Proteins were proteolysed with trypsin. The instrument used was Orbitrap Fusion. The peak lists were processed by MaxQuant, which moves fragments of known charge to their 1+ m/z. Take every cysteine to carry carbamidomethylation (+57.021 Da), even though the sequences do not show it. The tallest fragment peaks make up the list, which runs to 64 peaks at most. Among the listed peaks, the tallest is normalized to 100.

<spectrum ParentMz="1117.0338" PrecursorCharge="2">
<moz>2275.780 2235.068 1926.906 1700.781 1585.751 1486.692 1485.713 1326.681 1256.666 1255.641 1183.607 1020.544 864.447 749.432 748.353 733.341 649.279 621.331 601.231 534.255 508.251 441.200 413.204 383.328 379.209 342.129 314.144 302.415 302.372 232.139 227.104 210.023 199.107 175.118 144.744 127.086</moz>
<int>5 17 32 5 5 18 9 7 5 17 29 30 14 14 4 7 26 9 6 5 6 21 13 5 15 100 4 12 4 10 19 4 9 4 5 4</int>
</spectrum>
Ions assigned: 175.118 is y1+ +R | 232.139 is y2+ +G | 379.209 is y3+ +F | 508.251 is y4+ +E | 621.331 is y5+ +L | 749.432 is y6+ +K | 864.447 is y7+ +D | 1020.544 is y9+ +GV | 1183.607 is y10+ +Y | 1485.713 is y13+ +CAA | 534.255 is b5+ | 649.279 is b6+ +D | 748.353 is b7+ +V | 342.129 is internal PED | 441.200 is internal VPED | 601.231 is internal PEDVC
Putative IDs: {"[-17.0265]-QPVPEDVCAAYGVDKLEFGR": "high, 99%"}
Mods: cyclisation to pyroglutamate on the N-terminus | Precursor mass error: +0.4 ppm | Explained intensity: 61% | Observed mass: 2232.053 Da | Residues the ladder does not order: Q1-E5, C8-A10, G12-V13